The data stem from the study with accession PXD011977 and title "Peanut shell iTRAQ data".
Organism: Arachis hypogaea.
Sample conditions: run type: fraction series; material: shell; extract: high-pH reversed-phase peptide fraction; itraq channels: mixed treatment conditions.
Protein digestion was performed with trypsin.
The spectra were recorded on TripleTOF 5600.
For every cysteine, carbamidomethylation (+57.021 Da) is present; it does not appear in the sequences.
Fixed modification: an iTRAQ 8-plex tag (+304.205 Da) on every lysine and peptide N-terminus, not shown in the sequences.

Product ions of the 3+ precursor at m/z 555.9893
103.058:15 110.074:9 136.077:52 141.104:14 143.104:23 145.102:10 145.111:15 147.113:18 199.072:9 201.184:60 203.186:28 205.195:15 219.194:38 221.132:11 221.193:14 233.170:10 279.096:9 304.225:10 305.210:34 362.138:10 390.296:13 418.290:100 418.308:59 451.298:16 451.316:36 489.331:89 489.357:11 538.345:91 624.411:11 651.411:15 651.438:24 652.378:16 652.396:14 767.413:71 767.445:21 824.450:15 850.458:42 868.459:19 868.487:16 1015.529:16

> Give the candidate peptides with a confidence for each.
LAYDTFISK 99%

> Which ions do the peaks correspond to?
b1+ 418.290, y2+ 538.345, b2+ 489.331, b4+ 767.413, immonium Y 136.077, b5-H2O+ 850.458, y1+ 451.316, cleaved tag 305.210, y3+ 651.438, b5+ 868.459, b6+ 1015.529, b3+ 652.396, a1+ 390.296, a3+ 624.411, int. YD 279.096

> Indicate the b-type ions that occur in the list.
b1, b2, b3, b4, b5 and b6.

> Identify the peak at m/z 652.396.
mz=652.396; ion=b3+; description=the first 3 residues (LAY), charge 1+